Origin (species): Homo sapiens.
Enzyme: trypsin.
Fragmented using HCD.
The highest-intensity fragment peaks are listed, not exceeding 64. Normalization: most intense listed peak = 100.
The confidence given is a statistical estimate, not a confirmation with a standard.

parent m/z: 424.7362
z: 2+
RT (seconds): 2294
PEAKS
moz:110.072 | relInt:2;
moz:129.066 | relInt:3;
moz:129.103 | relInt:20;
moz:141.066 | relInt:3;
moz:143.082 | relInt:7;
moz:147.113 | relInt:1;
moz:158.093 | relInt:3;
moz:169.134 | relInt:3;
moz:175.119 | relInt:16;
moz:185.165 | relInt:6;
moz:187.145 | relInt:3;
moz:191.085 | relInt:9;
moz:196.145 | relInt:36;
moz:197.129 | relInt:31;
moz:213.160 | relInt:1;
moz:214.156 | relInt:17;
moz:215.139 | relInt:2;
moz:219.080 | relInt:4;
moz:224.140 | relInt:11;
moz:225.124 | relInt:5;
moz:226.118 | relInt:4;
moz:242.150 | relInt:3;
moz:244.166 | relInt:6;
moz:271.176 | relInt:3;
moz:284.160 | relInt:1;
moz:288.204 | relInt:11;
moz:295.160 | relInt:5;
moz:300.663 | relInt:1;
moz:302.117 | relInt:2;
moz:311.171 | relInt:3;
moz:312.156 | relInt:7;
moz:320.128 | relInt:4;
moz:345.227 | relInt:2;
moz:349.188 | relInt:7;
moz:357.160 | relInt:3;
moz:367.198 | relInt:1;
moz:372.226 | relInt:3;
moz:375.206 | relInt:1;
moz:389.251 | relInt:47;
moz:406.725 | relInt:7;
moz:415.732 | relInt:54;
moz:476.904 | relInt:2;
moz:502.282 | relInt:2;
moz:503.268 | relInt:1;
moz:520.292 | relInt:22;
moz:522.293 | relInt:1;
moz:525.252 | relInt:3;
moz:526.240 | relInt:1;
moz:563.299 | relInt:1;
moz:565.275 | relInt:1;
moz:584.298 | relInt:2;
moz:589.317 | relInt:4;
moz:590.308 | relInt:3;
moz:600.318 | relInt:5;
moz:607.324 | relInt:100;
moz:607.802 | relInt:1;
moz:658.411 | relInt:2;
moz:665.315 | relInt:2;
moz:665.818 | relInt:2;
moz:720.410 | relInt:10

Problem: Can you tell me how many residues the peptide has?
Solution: It contains 7 residues.

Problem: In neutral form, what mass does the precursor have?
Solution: (m/z − 1.00728) × 2 = 847.458 Da.

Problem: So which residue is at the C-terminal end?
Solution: Arginine, written R.

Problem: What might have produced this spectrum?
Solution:
#1 QLSMTLR (99%)

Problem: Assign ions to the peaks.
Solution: 158.093 y1-NH3+, 175.119 y1+, 187.145 internal TL-CO, 191.085 internal SM-CO, 197.129 internal TL-H2O, 214.156 a2+, 215.139 internal TL, 219.080 internal SM, 224.140 b2-H2O+, 225.124 b2-NH3+, 242.150 b2+, 271.176 y2-NH3+, 288.204 y2+, 295.160 y5-H2O++, 302.117 internal SMT-H2O, 311.171 b3-H2O+, 312.156 b3-NH3+, 320.128 internal SMT, 372.226 y3-NH3+, 389.251 y3+, 415.732 precursor-H2O++, 502.282 y4-H2O+, 503.268 y4-NH3+, 520.292 y4+, 589.317 y5-H2O+, 607.324 y5+, 720.410 y6+

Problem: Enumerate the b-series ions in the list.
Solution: b2.

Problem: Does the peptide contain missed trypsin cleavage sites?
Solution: No.

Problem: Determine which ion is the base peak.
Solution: What appears at m/z 607.324 is y5+, namely the last 5 residues (SMTLR), charge 1+.